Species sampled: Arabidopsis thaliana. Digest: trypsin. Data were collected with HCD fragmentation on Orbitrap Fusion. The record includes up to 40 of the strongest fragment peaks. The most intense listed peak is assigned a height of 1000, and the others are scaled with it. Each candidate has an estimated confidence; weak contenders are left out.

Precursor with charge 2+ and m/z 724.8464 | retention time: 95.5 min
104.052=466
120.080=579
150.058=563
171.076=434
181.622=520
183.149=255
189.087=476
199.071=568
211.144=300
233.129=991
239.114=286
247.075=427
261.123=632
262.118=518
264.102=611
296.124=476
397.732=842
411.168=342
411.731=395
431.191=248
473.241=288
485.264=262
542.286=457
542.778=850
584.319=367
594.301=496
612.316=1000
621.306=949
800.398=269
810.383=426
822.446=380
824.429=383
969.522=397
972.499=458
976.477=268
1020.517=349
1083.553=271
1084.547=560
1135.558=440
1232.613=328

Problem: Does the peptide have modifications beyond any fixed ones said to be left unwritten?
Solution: Modifications to report: none.

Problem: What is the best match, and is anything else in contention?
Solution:
1) ESPYLTHPIFNM: 0.99

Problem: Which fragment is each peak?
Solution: {"104.052": "immonium M", "120.080": "immonium F", "150.058": "y1", "189.087": "a2", "199.071": "b2-18", "247.075": "y2-17", "264.102": "y2", "296.124": "b3-18", "411.168": "y3", "612.316": "internal PYLTH", "621.306": "y5", "810.383": "b7-18", "972.499": "y8", "1020.517": "b9-18", "1135.558": "y9", "1232.613": "y10"}